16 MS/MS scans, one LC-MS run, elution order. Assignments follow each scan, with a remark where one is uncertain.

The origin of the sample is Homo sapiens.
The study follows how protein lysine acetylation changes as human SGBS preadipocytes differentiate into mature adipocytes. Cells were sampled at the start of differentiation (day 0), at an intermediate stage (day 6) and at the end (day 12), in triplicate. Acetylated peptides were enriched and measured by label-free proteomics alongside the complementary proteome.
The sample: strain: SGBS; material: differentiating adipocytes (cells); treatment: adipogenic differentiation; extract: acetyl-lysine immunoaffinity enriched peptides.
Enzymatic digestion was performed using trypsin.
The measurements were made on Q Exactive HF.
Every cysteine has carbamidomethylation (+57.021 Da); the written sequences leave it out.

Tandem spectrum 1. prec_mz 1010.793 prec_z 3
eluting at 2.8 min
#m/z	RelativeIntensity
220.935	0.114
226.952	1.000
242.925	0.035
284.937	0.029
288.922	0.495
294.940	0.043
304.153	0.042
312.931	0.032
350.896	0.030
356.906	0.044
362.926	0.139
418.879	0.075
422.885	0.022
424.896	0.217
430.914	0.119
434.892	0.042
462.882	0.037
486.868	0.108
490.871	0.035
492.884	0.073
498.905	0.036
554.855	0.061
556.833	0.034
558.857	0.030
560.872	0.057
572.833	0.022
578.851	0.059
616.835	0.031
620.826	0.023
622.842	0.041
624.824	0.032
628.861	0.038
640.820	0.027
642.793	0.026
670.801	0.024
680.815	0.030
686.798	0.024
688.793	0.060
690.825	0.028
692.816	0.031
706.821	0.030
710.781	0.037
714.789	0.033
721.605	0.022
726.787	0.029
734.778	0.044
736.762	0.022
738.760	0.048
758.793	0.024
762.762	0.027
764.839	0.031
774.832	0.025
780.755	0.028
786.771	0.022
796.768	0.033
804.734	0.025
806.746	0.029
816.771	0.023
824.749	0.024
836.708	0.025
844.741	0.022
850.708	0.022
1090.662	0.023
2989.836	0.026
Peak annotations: nothing assigned
Leading candidate: not identified

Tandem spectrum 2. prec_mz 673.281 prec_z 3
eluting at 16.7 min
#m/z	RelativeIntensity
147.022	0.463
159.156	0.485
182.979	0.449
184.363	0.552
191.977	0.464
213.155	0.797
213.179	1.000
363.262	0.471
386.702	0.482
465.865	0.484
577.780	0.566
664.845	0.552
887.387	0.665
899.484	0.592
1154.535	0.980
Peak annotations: 887.387 is y7; 1154.535 is y10 +PGI; 577.780 is y10++
Leading candidate: TGQCECQPGITGQHCER, probability 0.60; or another sequence or form, probability 0.40

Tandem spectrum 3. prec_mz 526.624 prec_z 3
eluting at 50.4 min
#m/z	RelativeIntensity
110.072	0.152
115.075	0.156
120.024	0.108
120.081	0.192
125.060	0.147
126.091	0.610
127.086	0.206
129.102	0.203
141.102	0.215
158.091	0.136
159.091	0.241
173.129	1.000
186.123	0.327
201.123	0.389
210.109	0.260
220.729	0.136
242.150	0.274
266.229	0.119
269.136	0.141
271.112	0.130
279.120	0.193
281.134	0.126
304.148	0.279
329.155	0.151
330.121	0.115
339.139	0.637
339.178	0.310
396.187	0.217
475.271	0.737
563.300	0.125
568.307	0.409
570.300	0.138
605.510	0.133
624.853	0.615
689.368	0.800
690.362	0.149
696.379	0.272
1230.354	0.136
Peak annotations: 696.379 is y6; 475.271 is y8++ +PR; 568.307 is y9++ +W; 624.853 is y10++ +L; 689.368 is y11++ +E; 201.123 is b2 +SL; 158.091 is y1-NH3; 173.129 is a2; 159.091 is immonium W
Leading candidate: SLELWPRPQQAPR, probability 0.90

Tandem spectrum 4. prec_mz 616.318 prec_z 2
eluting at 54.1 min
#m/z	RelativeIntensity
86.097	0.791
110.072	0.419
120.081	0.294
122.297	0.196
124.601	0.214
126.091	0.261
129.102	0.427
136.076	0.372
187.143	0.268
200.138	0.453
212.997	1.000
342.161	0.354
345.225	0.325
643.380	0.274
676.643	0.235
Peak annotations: 345.225 is y3 +GLR; 643.380 is y5 +K[Acetyl]Q; 86.097 is immonium L/I; 126.091 is immonium K(ac)-NH3
Leading candidate: KDEESK[Acetyl]QGLR, probability 0.50; or another sequence or form, probability 0.50

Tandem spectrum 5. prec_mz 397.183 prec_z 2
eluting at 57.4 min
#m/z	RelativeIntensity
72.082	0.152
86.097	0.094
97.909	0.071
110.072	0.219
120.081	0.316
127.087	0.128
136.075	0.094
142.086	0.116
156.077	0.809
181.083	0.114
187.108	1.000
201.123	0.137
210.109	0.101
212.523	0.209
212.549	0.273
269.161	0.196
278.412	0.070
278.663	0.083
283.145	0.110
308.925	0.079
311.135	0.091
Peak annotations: nothing assigned
Leading candidate: no confident match

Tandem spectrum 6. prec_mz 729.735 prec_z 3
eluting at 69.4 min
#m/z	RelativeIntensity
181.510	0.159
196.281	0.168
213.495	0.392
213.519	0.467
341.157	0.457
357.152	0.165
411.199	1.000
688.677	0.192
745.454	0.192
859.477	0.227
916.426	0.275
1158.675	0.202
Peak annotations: 745.454 is y7; 859.477 is y8 +N; 1158.675 is y11 +ISV; 916.426 is b9; 357.152 is b4-H2O
Leading candidate: VAGM[Oxidation]AKPNMIISVNGDVITIK, probability 0.35; or VAGMAKPNM[Oxidation]IISVNGDVITIK, probability 0.25; or another sequence or form, probability 0.40
Too few site-determining ions to place the modification firmly.

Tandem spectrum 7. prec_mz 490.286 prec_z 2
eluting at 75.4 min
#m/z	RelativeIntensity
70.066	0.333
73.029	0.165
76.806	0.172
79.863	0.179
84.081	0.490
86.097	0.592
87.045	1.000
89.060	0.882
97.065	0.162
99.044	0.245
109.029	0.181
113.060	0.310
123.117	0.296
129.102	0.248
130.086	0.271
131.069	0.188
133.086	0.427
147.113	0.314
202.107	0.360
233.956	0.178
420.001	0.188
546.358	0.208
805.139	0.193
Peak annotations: nothing assigned
Leading candidate: unassigned

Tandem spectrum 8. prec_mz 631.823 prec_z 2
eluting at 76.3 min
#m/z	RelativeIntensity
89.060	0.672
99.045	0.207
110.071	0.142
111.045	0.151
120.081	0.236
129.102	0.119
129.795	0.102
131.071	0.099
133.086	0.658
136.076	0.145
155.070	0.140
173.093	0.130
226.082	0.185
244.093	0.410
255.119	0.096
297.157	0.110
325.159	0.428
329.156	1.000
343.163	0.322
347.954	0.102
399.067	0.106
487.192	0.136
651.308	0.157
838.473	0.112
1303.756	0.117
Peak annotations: nothing assigned
Leading candidate: unknown

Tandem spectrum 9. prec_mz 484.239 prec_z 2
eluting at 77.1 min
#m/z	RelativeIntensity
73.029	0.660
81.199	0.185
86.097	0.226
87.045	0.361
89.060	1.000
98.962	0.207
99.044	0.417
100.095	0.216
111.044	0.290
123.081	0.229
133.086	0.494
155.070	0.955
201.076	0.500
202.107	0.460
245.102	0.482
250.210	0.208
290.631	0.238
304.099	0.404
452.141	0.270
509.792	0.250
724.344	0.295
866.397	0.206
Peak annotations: nothing assigned
Leading candidate: no reliable match

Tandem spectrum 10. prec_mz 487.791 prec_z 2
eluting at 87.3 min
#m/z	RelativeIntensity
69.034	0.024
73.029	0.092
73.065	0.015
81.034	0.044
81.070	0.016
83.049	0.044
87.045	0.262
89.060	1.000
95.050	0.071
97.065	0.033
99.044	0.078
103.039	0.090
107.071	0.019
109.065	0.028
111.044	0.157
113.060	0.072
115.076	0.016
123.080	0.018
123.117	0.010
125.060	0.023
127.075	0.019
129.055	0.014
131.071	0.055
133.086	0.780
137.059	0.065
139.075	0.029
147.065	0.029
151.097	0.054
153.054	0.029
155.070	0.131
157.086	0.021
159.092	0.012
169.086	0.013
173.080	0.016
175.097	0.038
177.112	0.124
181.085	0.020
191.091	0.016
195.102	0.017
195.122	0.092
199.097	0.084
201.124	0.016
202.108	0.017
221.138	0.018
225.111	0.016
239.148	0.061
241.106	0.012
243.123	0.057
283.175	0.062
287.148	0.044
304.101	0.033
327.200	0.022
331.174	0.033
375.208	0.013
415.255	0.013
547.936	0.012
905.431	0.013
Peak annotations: nothing assigned
Leading candidate: no confident match

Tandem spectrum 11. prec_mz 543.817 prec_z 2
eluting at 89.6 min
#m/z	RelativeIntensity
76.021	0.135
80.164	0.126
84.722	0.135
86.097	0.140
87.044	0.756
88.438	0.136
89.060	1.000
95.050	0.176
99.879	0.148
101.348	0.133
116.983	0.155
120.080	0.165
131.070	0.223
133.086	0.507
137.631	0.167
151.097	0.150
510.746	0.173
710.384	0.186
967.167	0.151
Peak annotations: nothing assigned
Leading candidate: no confident match

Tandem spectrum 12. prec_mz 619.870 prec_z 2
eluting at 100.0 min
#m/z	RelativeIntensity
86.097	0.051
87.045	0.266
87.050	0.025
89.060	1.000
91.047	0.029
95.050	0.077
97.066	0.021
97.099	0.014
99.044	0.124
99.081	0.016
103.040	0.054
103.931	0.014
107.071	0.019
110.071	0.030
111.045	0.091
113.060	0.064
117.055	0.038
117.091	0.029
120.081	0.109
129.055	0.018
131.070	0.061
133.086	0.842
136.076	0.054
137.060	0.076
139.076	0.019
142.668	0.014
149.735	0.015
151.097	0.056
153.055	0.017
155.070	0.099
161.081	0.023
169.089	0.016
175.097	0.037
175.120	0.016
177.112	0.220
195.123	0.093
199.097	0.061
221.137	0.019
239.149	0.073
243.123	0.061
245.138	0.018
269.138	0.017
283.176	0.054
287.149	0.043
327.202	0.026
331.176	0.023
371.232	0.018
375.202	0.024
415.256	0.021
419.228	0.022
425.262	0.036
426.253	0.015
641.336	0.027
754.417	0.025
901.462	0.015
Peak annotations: nothing assigned
Leading candidate: unassigned

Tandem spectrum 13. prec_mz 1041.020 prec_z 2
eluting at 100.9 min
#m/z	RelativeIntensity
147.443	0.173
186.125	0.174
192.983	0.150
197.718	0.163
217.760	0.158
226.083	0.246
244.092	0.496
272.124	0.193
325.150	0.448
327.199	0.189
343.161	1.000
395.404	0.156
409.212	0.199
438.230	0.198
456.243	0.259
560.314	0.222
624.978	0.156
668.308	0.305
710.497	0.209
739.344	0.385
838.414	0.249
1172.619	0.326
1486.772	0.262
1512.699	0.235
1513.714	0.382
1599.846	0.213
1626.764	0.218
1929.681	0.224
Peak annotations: 409.212 is y3 +FDK; 668.308 is y6 +MGA; 739.344 is y7 +A; 838.414 is y8 +V; 1512.699 is y15; 244.092 is b2 +EN; 343.161 is b3 +V; 456.243 is b4 +L; 226.083 is b2-H2O; 325.150 is b3-H2O; 438.230 is b4-H2O; 1513.714 is y15 iso1
Leading candidate: ENVLIGDGAGFK[Acetyl]VAMGAFDK, probability 0.90

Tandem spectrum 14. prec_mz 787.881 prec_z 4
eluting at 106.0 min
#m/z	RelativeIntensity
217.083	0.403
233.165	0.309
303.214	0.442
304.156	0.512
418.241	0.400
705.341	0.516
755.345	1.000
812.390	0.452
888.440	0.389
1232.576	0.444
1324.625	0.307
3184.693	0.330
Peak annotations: 303.214 is y2 +RK; 418.241 is y3 +D; 755.345 is y13++; 217.083 is b2 +SE
Leading candidate: SESTFK[Acetyl]NTEISFILGQEFDEVTADDRK, probability 0.60; or another sequence or form, probability 0.40

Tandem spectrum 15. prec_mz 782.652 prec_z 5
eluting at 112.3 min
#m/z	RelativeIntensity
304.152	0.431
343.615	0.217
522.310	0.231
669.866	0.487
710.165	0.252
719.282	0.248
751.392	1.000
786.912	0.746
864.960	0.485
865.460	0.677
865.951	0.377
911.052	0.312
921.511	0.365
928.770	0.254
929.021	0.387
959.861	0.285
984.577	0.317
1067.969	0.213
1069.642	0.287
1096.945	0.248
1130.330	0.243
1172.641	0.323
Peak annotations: nothing assigned
Leading candidate: no peptide assigned

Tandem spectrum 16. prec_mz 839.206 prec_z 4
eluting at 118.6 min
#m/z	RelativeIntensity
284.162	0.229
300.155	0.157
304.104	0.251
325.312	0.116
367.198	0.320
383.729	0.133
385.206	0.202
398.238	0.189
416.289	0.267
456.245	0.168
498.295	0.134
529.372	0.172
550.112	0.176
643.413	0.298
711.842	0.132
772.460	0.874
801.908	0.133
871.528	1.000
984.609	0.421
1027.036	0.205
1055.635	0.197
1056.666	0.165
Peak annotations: 416.289 is y3 +K[Acetyl]VK; 529.372 is y4 +L; 643.413 is y5 +N; 772.460 is y6 +E; 871.528 is y7 +V; 984.609 is y8 +I; 1055.635 is y9 +A; 284.162 is b3-H2O; 385.206 is b4-H2O; 498.295 is b5-H2O; 1027.036 is b21-H2O++; 300.155 is VEA internal; 398.238 is NLK[Acetyl] internal; 456.245 is IVEN internal
Leading candidate: TLSTIATSTDAASVVHSTDLVVEAIVENLK[Acetyl]VK, probability 0.60; or another sequence or form, probability 0.40